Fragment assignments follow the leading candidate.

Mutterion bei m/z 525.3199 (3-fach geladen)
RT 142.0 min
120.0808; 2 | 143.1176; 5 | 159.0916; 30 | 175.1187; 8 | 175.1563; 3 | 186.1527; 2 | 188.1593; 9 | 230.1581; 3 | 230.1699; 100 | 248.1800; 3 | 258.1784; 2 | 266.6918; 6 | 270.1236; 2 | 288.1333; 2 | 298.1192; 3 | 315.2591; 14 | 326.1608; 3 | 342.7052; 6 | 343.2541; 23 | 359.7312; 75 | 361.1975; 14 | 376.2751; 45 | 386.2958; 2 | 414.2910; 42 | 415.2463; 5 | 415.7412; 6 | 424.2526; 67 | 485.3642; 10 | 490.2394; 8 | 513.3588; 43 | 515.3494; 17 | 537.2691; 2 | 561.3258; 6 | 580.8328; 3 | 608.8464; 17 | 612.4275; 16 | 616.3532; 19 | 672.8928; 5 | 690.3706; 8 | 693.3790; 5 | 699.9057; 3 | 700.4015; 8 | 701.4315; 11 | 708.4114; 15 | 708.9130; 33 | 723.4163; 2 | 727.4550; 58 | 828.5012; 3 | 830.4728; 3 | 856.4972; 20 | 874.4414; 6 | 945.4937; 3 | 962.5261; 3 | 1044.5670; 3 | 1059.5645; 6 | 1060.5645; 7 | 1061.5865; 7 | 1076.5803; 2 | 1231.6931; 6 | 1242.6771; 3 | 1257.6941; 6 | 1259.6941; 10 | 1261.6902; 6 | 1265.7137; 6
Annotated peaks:
| m/z | ion |
|---|---|
| 230.1699 | whole tag |
| 359.7312 | y3^2 |
| 424.2526 | y4^2 |
| 727.4550 | b5 |
| 376.2751 | y1 |
| 513.3588 | b3 |
| 414.2910 | b2 |
| 159.0916 | imm. W |
| 343.2541 | b1 |
| 856.4972 | b6 |
| 616.3532 | y8^2 |
| 515.3494 | y2-NH3 |
| 612.4275 | b4 |
| 315.2591 | a1 |
| 701.4315 | y3-NH3 |
| 485.3642 | a3 |
| 1061.5865 | y6 |
| 1231.6931 | y8 |
| 415.7412 | y4-NH3^2 |
| 266.6918 | y2^2 |
| 415.2463 | y4-H2O^2 |
| 580.8328 | y7^2 |
| 1044.5670 | y6-NH3 |
| 828.5012 | a6 |
| 945.4937 | y5-NH3 |
| 962.5261 | y5 |
| 830.4728 | y4-NH3 |
| 258.1784 | y2-NH3^2 |
| 386.2958 | a2 |
Proposed sequence: (tmt)-LAVVDEWRK(tmt)
Reliability: secure
Molecular formula: C67[13C]8H122N16[15N]2O18
Calculated monoisotopic mass: 1572.9394 Da
Matched intensity: 74%
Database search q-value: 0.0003
Protein match: N-acylneuraminate cytidylyltransferase (CMAS, Q8NFW8)
Location: 351-359
Species: Homo sapiens
Stretches of unproven order: none

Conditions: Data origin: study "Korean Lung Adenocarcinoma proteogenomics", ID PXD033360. Sample from Homo sapiens. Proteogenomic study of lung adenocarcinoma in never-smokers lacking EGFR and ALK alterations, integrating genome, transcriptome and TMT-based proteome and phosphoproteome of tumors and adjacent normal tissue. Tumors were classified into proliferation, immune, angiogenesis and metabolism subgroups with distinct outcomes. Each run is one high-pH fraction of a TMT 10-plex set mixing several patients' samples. Sample details: material: lung tissue; clinical group: never-smoker lung adenocarcinoma without EGFR or ALK alteration; extract: tryptic peptides, high-pH reversed-phase fraction, global proteome; fraction: 15. Digestion: trypsin. Instrument = Q Exactive; fragmentation = HCD.